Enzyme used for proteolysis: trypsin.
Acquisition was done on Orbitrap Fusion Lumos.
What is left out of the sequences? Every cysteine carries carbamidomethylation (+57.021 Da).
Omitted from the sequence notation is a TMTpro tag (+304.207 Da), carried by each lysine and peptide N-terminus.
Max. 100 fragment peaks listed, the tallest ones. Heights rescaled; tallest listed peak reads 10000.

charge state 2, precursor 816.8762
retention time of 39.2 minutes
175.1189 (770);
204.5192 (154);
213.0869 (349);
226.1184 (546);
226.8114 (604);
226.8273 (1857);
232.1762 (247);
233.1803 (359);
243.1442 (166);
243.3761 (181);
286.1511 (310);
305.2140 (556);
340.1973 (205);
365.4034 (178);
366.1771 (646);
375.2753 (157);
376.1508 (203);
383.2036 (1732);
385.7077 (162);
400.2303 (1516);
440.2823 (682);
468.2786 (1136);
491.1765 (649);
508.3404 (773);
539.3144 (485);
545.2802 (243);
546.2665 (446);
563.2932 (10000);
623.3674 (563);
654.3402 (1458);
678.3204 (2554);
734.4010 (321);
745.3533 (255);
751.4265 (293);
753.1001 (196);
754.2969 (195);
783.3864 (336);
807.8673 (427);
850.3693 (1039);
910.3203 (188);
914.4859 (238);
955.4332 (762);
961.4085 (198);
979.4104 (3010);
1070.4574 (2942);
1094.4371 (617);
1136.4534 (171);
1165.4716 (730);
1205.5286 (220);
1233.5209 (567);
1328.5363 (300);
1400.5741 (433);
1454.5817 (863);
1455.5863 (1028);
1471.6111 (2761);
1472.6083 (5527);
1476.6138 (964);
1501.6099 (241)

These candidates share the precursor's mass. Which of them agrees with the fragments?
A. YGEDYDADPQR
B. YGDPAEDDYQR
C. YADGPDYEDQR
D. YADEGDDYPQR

YADEGDDYPQR, labeled D.

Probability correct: 99%
Ion assignments: {"y1": 175.1189, "internal-PQ": 226.1184, "y2-NH3": 286.1511, "cleaved tag": 305.2140, "internal-DYP": 376.1508, "y3-NH3": 383.2036, "y3": 400.2303, "a1": 440.2823, "b1": 468.2786, "internal-DDYP": 491.1765, "b2": 539.3144, "y4-H2O": 545.2802, "y4-NH3": 546.2665, "y4": 563.2932, "b3": 654.3402, "y5": 678.3204, "b4": 783.3864, "precursor-H2O^2": 807.8673, "y7": 850.3693, "b6": 955.4332, "y8-H2O": 961.4085, "y8": 979.4104, "b7": 1070.4574, "y9": 1094.4371, "y10": 1165.4716, "a8": 1205.5286, "b8": 1233.5209}